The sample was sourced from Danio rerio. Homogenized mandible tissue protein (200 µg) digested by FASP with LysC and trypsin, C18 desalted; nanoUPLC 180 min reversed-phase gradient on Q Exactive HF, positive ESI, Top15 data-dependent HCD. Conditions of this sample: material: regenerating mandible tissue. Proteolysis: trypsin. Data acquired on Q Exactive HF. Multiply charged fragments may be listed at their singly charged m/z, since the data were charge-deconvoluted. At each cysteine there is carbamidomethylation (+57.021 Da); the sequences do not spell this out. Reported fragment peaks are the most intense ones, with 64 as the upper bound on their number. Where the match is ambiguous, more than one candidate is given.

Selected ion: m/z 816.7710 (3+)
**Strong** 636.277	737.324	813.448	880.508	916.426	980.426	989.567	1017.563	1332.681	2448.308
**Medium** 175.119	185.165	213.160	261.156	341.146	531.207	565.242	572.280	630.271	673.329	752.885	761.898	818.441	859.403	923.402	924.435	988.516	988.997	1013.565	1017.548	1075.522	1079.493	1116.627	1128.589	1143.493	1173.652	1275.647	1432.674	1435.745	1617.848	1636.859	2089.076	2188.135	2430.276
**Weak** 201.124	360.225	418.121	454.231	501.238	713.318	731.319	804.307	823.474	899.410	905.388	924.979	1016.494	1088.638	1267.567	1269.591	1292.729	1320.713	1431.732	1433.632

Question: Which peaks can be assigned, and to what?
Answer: 2448.308 (prec), 1017.563 (b10), 1332.681 (y12), 813.448 (y7), 989.567 (a10), 880.508 (b9), 1617.848 (b16-H2O), 2089.076 (b20), 1435.745 (b14), 1116.627 (b11), 261.156 (y2), 1173.652 (b12), 818.441 (b16(2+)), 1013.565 (y9), 1128.589 (y10), 988.516 (b19(2+)), 341.146 (int PDQ), 752.885 (b15-H2O(2+)), 761.898 (b15(2+)), 2188.135 (b21), 1275.647 (y11), 454.231 (int LPDQ), 1431.732 (y13), 1088.638 (a11), 1292.729 (a13), 1320.713 (b13), 823.474 (b8), 360.225 (y3)

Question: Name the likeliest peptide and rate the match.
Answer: NARPLALSGHVGFDSLPDQLVNK
Confidence: almost certain
Could also be: none

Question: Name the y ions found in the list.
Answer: y2, y3, y7, y9, y10, y11, y12 and y13.